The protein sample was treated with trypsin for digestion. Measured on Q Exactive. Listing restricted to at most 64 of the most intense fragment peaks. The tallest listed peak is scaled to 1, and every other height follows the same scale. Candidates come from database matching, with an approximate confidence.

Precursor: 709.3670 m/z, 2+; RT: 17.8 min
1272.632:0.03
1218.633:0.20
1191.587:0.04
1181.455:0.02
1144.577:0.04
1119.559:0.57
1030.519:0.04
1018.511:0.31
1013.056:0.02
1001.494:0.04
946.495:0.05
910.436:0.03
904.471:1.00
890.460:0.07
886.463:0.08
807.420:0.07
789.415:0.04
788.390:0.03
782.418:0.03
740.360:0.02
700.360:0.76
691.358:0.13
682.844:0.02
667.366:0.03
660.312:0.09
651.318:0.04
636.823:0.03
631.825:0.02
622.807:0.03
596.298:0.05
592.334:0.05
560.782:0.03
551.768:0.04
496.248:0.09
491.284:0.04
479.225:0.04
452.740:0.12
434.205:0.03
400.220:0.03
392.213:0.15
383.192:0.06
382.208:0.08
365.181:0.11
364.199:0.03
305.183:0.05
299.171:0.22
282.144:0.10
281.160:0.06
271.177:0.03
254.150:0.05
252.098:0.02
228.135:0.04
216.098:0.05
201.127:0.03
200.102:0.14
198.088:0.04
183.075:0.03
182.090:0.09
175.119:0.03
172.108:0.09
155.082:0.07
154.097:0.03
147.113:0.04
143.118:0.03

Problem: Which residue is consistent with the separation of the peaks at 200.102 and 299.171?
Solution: gap=99.069; residue=valine (V); residue mass=99.068

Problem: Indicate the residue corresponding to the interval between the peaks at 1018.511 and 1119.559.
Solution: Measured gap 101.048 versus residue mass 101.048: a match to threonine (T).

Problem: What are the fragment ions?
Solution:
147.113,y1
305.183,y3
392.213,y4
491.284,y5
592.334,y6
807.420,y8
904.471,y9
452.740,y9++
1018.511,y10
1119.559,y11
1218.633,y12
200.102,b2
299.171,b3
400.220,b4
789.415,y8-H2O
886.463,y9-H2O
1001.494,y10-NH3
551.768,y11-NH3++
1272.632,y13-NH3
636.823,y13-NH3++
182.090,b2-H2O
183.075,b2-NH3
281.160,b3-H2O
282.144,b3-NH3
382.208,b4-H2O
383.192,b4-NH3
496.248,b5-H2O
910.436,b9-NH3
172.108,a2
271.177,a3
700.360,prec-H2O++
198.088,int(TN-H2O)
216.098,int(TN)

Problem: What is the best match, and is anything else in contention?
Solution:
1. QAVTNPTNTVSGTK (near certain)